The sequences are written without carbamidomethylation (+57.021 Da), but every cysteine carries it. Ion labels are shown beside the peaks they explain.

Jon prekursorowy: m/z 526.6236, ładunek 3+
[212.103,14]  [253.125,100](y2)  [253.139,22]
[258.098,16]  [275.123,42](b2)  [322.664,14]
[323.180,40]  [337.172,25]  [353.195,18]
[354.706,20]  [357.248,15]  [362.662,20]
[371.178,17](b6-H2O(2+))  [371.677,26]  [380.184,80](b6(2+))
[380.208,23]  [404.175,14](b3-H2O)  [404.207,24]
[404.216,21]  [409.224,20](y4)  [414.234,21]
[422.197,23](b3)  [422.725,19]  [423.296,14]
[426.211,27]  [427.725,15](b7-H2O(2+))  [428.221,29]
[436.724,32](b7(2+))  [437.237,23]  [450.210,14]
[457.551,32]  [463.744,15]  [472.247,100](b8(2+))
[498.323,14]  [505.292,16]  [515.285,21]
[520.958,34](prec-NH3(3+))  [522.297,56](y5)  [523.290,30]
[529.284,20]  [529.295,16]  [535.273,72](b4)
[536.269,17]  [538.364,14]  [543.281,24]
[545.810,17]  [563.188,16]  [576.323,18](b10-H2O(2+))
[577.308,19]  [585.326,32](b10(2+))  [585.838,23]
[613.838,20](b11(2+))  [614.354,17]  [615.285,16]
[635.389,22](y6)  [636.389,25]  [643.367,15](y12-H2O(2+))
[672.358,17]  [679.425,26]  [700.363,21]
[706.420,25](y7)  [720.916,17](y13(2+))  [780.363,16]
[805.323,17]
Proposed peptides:
* HHFLHSLALLGVPH (0.99)
Modifications: none; Monoisotopic mass: 1576.8627 Da; Explained intensity: 46%; Cleavages seen: 11 of 13; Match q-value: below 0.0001; From protein: Transmembrane protein 256 (TMEM256, Q8N2U0); Taxon: Homo sapiens; Observed mass: 1576.849 Da; Termini: one end was not made by the enzyme; Stretches of unproven order: H5-S6, P13-H14

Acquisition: The sample was sourced from Homo sapiens. The proteins had been digested by trypsin. The instrument used was autoflex.